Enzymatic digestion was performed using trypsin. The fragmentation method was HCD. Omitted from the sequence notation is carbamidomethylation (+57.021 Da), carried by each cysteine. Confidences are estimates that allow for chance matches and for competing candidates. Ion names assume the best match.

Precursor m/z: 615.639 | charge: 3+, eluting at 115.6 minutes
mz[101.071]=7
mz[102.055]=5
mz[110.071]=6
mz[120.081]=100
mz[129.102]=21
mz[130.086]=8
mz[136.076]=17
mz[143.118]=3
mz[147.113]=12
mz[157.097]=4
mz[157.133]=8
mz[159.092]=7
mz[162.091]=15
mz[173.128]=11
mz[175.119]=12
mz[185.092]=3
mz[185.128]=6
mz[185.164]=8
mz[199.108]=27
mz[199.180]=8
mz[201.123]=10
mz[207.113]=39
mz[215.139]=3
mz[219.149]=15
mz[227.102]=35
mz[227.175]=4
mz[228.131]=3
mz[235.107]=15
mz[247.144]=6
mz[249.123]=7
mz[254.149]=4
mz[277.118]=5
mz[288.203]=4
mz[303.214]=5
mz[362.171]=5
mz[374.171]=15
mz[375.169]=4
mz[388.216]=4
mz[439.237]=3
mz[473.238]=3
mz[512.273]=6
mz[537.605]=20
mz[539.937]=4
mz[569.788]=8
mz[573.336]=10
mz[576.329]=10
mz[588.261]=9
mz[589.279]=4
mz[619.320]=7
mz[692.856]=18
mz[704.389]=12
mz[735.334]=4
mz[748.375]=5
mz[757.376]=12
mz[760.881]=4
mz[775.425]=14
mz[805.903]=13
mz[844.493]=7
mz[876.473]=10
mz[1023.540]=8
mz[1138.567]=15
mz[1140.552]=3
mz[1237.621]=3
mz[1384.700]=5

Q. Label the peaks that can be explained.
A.
120.081: F immonium
207.113: a2
227.102: int. PE
199.108: int. PE-CO
129.102: y1-H2O
537.605: y13+++
692.856: y11++
219.149: int. FV-CO
1138.567: y9
374.171: int. PEF
235.107: b2
775.425: y6
805.903: y13++
704.389: y5
147.113: y1
757.376: y12++
876.473: y7
576.329: y4
569.788: y9++
1023.540: y8
130.086: y1-NH3
249.123: int. FT
101.071: Q immonium
619.320: y10++
247.144: int. FV
512.273: y8++
102.055: E immonium
277.118: int. EF
303.214: y2
362.171: int. FVD
748.375: y12-H2O++
1384.700: y11
388.216: y6++
735.334: int. PEFVDF
157.097: int. SP-CO
185.092: int. SP
473.238: int. PEFV

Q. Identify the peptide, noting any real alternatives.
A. FSPEFVDFTAQCLRK
Reliability: very high